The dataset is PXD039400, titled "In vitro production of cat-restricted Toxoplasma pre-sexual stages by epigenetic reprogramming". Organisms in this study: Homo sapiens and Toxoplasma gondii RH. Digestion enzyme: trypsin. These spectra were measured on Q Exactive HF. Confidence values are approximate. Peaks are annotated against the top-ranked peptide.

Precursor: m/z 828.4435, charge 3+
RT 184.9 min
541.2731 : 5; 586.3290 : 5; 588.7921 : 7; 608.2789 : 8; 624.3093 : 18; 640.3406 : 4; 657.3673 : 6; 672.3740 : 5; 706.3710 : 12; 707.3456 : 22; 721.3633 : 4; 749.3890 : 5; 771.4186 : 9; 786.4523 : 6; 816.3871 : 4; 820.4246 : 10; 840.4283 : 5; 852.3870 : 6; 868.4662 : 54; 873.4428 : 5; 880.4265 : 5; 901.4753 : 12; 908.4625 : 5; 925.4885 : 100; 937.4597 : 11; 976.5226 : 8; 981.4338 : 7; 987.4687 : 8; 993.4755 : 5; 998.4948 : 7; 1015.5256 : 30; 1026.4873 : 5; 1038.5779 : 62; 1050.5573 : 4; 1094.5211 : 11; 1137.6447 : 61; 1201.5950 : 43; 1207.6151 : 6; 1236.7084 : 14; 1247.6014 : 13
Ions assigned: 586.33 = y5; 657.37 = y6 +A; 771.42 = y7 +N; 868.47 = y8 +P; 925.49 = y9 +G; 1038.58 = y10 +L; 1137.64 = y11 +V; 1236.71 = y12 +V; 608.28 = b5; 707.35 = b6 +V; 820.42 = b7 +L; 1247.60 = b11; 640.34 = y6-NH3; 908.46 = y9-NH3
Possible peptides: {"FLM(ox)EAVLQNNAVVLGPNASNLPR": 0.99}
PTMs: oxidation on M3
Molecular formula: C109H179N31O33S
Calculated mass: 2482.3002 Da
Mass error: +3.4 ppm
Share of listed intensity explained: 60%
Cleavages seen: 11 of 22
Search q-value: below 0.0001
Protein match: HEAT repeat-containing protein (BN1205_026320, B6KJ39)
Organism: Toxoplasma gondii
Observed mass: 2482.309 Da
Residues whose order the peaks leave open: F1-A5, Q8-A11, S19-R23
Likely co-fragmented peptide: ELPLWNDNNANLLK (2+, m/z 827.44): 786.45 = y7; 901.48 = y8; 1015.53 = y9; 1201.60 = y10